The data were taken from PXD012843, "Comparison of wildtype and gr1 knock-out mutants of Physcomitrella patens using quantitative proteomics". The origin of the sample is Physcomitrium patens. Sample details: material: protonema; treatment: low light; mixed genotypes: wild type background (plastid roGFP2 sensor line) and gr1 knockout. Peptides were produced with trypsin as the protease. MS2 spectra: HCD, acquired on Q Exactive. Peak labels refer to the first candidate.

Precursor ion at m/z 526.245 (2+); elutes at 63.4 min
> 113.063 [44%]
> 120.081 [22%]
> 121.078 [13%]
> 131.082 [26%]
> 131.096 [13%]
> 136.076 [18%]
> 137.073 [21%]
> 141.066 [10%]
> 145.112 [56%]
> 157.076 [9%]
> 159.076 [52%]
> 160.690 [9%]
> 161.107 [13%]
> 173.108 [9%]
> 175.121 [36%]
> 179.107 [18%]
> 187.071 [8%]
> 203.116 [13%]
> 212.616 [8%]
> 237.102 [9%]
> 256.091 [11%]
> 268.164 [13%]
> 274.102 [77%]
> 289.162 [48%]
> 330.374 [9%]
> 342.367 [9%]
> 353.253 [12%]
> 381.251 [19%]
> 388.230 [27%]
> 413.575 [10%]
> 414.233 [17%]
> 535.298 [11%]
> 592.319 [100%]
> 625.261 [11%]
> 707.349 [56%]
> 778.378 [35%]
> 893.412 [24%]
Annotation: imm. F = 120.081, a2 = 131.082, b2-H2O = 141.066, b2 = 159.076, y1 = 175.121, int. DA = 187.071, b3-H2O = 256.091, b3 = 274.102, y3 = 289.162, y4 = 388.230, y5 = 535.298, y6 = 592.319, y7 = 707.349, y8 = 778.378, y9 = 893.412
Candidates, best first:
- TGDADGFVGGR 0.99
PTMs: none
Calculated mass: 1050.4730 Da
Intensity explained: 60%
Cleavages seen: 8 of 10
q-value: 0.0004